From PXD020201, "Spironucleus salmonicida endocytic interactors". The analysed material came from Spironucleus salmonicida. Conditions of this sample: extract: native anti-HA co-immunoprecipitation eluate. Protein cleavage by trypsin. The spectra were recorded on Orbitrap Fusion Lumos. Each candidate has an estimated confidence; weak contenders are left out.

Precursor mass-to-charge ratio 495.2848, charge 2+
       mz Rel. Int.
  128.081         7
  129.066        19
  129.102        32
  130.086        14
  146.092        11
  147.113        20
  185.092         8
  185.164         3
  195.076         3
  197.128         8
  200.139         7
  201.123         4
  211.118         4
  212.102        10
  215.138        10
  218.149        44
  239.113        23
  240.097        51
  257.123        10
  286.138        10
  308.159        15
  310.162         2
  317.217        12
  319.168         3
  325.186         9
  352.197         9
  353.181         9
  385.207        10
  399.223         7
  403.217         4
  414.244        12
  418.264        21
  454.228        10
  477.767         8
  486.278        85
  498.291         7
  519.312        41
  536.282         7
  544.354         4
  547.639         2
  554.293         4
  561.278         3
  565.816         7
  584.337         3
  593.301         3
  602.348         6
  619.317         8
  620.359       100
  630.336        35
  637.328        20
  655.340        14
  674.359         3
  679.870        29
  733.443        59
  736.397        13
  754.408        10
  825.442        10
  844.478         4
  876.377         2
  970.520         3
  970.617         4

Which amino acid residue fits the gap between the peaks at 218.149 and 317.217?
Gap 99.068: valine (V), residue mass 99.068.

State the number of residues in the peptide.
Its length is 9 residues.

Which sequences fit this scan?
QQITTTVAK
Conf.: 99%

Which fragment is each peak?
y1: 147.11
y2: 218.15
y3: 317.22
y4: 418.26
y5: 519.31
y6: 620.36
y7: 733.44
b2: 257.12
y1-H2O: 129.10
y1-NH3: 130.09
y2-H2O: 200.14
y2-NH3: 201.12
y6-H2O: 602.35
y8-NH3: 844.48
b2-H2O: 239.11
b2-NH3: 240.10
b3-H2O: 352.20
b3-NH3: 353.18
b4-NH3: 454.23
b5-H2O: 554.29
b6-H2O: 655.34
b7-H2O: 754.41
b8-H2O: 825.44
p-H2O++: 486.28
internal IT-H2O: 197.13
internal IT: 215.14
internal TTTV: 403.22

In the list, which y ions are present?
y1, y2, y3, y4, y5, y6 and y7.